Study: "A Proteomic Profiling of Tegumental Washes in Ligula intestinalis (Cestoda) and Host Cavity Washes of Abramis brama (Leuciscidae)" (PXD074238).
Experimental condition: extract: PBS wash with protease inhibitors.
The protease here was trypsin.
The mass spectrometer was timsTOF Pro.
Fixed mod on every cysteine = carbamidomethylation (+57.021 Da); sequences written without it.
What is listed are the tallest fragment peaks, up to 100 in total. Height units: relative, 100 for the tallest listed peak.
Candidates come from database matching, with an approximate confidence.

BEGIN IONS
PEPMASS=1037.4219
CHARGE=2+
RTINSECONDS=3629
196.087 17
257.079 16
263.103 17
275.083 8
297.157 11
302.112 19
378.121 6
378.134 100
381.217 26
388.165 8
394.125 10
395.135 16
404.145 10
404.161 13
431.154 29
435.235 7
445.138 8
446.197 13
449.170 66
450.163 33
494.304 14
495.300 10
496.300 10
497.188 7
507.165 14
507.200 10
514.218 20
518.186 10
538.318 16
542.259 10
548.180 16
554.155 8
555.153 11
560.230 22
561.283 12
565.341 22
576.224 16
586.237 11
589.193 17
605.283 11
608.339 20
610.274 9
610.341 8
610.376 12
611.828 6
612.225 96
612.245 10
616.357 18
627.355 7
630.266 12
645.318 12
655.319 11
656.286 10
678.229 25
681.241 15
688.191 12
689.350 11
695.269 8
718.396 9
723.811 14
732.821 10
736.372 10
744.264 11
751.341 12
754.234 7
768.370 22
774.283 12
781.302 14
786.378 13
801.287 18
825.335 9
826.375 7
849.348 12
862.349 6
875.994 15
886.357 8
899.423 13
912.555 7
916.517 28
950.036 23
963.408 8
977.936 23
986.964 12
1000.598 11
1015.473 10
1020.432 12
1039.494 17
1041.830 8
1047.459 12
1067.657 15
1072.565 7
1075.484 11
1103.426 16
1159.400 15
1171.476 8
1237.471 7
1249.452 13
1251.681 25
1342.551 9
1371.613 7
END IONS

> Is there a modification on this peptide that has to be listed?
The answer is no.

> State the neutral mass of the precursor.
In daltons, 2072.829, from (m/z − 1.00728) × 2.

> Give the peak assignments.
381.217 [y3] | 494.304 [y4] | 608.339 [y5] | 768.370 [y6] | 1075.484 [y8] | 378.134 [b3] | 449.170 [b4] | 612.225 [b5] | 1159.400 [b9] | 751.341 [y6-NH3] | 431.154 [b4-H2O] | 388.165 [internal-CLN]

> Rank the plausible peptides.
DDFAYCLNCFCNLYAK (very high)

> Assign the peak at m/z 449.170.
m/z 449.170: b4, the first 4 residues (DDFA), charge 1+.

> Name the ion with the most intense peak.
m/z 378.134 is identified as b3, representing the first 3 residues (DDF), charge 1+.

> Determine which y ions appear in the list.
y3, y4, y5, y6 and y8.

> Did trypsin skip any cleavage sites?
No missed sites.